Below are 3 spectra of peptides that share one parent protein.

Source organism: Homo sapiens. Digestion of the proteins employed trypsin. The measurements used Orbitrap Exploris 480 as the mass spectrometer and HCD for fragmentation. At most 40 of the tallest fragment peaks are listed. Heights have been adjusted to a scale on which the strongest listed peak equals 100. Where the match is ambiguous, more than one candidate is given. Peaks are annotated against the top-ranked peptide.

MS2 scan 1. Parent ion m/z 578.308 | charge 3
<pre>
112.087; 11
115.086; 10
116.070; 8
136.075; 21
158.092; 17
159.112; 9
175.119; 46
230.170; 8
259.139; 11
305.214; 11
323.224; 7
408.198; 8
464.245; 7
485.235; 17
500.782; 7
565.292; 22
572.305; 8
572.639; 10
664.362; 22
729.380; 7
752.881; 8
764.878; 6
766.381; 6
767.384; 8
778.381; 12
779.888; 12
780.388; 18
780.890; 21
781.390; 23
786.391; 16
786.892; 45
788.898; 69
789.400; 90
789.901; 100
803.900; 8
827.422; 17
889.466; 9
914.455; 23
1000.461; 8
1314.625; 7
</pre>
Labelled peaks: y1 at 175.119 | y4 at 464.245 | y5 at 565.292 | y6 at 664.362 | y7 at 827.422 | y8 at 914.455 | b11++ at 729.380 | y1-NH3 at 158.092 | y2-NH3 at 259.139 | y12-NH3 at 1314.625 | b6-NH3 at 889.466 | prec-H2O+++ at 572.305 | R-NH3 immonium at 112.087 | Y immonium at 136.075 | tag ion at 305.214 | prec-H2O+++ isotope at 572.639
Top candidate: [TMTpro]-PSSSRSYVTTSTR (99%)

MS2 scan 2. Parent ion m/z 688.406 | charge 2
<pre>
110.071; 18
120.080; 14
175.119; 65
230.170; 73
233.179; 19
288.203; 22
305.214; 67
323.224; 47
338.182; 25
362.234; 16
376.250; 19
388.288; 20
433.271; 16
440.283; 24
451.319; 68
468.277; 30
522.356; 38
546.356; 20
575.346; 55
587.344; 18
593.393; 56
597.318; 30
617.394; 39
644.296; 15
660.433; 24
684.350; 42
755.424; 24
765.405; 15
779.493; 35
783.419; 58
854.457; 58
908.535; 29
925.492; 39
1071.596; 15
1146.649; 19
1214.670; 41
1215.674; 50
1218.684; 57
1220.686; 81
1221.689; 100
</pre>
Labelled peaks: y1 at 451.319 | y2 at 522.356 | y3 at 593.393 | y5 at 779.493 | y6 at 908.535 | b1 at 468.277 | b2 at 597.318 | b3 at 684.350 | b4 at 783.419 | b5 at 854.457 | b6 at 925.492 | b4-H2O at 765.405 | a1 at 440.283 | a4 at 755.424 | tag ion at 305.214
Top candidate: [TMTpro]-YESVAAK[TMTpro] (99%)

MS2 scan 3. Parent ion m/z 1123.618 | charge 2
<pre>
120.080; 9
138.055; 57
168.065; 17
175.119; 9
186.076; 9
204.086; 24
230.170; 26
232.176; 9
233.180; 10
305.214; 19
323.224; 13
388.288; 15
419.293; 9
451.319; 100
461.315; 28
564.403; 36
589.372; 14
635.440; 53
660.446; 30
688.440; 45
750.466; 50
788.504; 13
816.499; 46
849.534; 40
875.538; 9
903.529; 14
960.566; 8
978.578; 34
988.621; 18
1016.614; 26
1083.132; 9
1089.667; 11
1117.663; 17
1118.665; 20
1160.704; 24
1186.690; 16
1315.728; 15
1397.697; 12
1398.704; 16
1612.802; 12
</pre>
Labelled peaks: y1 at 451.319 | y2 at 564.403 | y3 at 635.440 | y4 at 750.466 | y5 at 849.534 | y6 at 978.578 | b1 at 461.315 | b2 at 589.372 | b3 at 688.440 | b4 at 816.499 | b5 at 903.529 | b6 at 1016.614 | b7 at 1117.663 | b9 at 1397.697 | y6-H2O at 960.566 | a3 at 660.446 | a4 at 788.504 | a5 at 875.538 | a6 at 988.621 | a7 at 1089.667 | tag ion at 305.214 | b7 isotope at 1118.665 | b9 isotope at 1398.704
Top candidate: [TMTpro]-RQVQSLTC[Trioxidation]EVDALK[TMTpro] (90%)

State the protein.
Vimentin (VIM, P08670).

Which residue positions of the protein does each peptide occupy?
PSSSRSYVTTSTR (24-36), YESVAAK (276-282), RQVQSLTCEVDALK (321-334).

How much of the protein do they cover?
Sequence coverage: 34/466 residues, 7%.